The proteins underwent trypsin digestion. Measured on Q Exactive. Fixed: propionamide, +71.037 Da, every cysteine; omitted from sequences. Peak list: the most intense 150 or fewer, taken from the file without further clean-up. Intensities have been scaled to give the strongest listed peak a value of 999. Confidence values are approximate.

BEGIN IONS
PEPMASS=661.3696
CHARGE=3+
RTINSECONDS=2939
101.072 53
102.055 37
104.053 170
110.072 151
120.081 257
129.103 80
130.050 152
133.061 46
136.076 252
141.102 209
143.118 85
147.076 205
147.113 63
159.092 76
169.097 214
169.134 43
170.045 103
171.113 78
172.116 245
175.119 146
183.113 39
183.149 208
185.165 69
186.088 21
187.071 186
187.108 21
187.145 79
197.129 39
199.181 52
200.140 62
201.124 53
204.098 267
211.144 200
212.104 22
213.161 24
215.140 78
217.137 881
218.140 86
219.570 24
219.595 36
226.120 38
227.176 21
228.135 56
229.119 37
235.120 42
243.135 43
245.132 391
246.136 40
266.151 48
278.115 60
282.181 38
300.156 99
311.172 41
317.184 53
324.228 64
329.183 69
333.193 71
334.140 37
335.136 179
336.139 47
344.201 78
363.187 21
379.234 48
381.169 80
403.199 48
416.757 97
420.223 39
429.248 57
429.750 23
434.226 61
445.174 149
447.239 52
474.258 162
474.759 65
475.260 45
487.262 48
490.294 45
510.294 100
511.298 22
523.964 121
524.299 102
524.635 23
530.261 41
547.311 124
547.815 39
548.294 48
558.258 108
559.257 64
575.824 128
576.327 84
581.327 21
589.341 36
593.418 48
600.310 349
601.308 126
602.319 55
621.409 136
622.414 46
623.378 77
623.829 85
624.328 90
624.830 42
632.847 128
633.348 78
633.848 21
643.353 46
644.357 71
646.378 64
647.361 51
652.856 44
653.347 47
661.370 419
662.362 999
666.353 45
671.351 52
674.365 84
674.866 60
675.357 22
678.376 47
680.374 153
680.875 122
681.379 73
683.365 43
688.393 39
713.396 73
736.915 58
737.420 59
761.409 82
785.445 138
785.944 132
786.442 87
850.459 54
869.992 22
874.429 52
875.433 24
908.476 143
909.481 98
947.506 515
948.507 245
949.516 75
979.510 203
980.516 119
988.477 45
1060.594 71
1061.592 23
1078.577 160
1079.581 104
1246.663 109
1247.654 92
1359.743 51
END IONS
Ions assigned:
175.119  y1 +R
600.310  y5
713.396  y6 +L
850.459  y7 +H
947.506  y8 +P
474.258  y8²⁺
1060.594  y9 +I
1246.663  y11 +GE
623.829  y11²⁺
1359.743  y12 +L
680.374  y12²⁺
736.915  y13²⁺ +L
785.445  y14²⁺ +P
245.132  b2 +ML
217.137  a2
661.370  precursor³⁺
266.151  int PAP
282.181  int LPA
300.156  int LGE
324.228  int PLL
379.234  int LPAP
510.294  int PLLGE
623.378  int PLLGEI
644.357  int PHLPQA
101.072  imm(Q)
102.055  imm(E)
104.053  imm(M)
110.072  imm(H)
218.140  a2+i
246.136  b2+i
474.759  y8²⁺+i
475.260  y8²⁺+2i
511.298  int PLLGE+i
601.308  y5+i
624.328  y11²⁺+i
624.830  y11²⁺+2i
680.875  y12²⁺+i
681.379  y12²⁺+2i
737.420  y13²⁺+i
785.944  y14²⁺+i
786.442  y14²⁺+2i
948.507  y8+i
949.516  y8+2i
1061.592  y9+i
Assignment: MLPAPLLGEIPHLPQAER
Estimated probability: 0.99
Formula: C90H148N24O24S
Precursor error: +2.6 ppm
Bonds covered: 11 of 17
Precursor neutral mass: 1981.087 Da
Order not shown by the fragments: M1-L2, P3-A4, G8-E9, P14-E17